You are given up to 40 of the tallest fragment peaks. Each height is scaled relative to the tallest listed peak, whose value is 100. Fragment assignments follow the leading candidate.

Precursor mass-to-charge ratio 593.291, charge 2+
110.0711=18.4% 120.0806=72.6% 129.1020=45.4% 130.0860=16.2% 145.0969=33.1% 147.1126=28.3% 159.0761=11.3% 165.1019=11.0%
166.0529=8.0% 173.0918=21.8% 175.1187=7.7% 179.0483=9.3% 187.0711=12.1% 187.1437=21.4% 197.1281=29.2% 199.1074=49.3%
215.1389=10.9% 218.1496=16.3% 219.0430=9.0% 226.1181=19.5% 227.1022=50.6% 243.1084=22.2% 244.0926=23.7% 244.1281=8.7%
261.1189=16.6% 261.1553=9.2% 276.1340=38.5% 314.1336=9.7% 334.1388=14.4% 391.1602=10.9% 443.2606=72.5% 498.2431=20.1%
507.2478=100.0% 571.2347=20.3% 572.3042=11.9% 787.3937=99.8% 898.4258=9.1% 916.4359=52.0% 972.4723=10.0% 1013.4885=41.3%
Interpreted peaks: y1 (147.11); y2 (218.15); y4 (443.26); y5 (572.30); y7 (787.39); y8 (916.44); y9 (1013.49); y9++ (507.25); b2 (173.09); y1-H2O (129.10); y1-NH3 (130.09); y8-H2O (898.43); y9-H2O++ (498.24); a2 (145.10); internal-TP (199.11); internal-PQ (226.12); internal-PE (227.10); internal-PES (314.13); internal-PESQE (571.23)
Peptide candidates:
1. ATPESQEPQAK - 99%
Modified residues: none; Elemental formula: C49H80N14O20; Matched intensity: 66%; Bonds covered: 7 of 10; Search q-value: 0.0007; Source protein: MARCKS-related protein (MARCKSL1, Q0VBZ9); Location: 147-157; Protein's organism: Bos taurus; Termini: one end was not made by the enzyme; Order not fixed by the main ion series: A1-T2, S5-Q6, P8-Q9

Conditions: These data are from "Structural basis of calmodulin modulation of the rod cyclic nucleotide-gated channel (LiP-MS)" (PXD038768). Origin (species): Bos taurus. Digestion protease: trypsin. Acquisition: HCD on Orbitrap Exploris 480.